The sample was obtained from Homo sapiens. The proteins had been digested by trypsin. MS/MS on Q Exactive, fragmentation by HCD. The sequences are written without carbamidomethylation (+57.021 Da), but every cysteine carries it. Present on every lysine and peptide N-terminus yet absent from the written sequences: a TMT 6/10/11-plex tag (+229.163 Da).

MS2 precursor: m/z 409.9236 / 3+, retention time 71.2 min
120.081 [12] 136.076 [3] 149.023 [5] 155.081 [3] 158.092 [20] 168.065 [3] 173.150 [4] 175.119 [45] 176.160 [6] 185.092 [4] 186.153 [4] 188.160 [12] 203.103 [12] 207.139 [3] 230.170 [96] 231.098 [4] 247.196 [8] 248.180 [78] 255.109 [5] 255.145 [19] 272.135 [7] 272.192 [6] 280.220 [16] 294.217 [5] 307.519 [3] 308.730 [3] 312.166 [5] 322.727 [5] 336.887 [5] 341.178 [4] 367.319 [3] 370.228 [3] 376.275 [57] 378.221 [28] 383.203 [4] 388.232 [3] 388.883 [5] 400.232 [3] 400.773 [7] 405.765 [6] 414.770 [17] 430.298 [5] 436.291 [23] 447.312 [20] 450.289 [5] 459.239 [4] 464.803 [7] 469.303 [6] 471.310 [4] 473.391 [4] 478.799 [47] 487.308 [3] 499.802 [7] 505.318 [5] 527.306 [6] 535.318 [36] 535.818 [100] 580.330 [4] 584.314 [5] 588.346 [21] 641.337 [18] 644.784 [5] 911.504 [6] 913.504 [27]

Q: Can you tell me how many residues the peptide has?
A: Length: 8 residues.

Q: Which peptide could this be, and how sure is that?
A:
  KGPSAGPR (99%)

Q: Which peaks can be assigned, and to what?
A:
- y(1)-NH3, 158.092
- y(1), 175.119
- intact tag, 230.170
- y(2)-NH3, 255.145
- b(1)++, 294.217
- y(3)-NH3, 312.166
- b(2)++, 322.727
- y(4)-NH3, 383.203
- y(4), 400.232
- b(4)-H2O++, 405.765
- b(4)++, 414.770
- b(5)++, 450.289
- b(6)++, 478.799
- y(6), 584.314
- y(7), 641.337